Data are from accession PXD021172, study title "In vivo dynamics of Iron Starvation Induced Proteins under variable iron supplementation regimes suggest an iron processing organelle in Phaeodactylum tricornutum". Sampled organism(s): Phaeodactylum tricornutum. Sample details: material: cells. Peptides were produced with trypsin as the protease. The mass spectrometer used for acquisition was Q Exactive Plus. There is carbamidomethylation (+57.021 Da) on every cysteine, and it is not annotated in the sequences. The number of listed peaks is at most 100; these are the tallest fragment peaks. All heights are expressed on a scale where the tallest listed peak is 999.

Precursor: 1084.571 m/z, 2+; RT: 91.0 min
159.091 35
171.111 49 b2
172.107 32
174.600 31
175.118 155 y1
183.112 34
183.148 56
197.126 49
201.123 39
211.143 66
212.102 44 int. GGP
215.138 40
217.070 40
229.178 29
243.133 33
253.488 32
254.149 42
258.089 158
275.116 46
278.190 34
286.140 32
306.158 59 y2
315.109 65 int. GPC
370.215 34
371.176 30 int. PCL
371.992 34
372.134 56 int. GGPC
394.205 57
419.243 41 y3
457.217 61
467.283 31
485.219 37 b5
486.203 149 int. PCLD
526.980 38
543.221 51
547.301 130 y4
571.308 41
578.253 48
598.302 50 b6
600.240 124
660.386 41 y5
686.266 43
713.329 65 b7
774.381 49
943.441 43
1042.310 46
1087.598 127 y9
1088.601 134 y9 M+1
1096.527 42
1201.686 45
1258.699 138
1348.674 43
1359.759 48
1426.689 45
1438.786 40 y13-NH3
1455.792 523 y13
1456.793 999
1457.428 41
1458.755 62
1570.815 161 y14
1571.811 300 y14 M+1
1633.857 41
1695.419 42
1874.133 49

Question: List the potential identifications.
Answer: IGGPCLDPTGLAEQVIQIMR (confidence 90%)

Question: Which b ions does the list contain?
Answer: b2, b5, b6 and b7.

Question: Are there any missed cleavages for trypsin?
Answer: None present.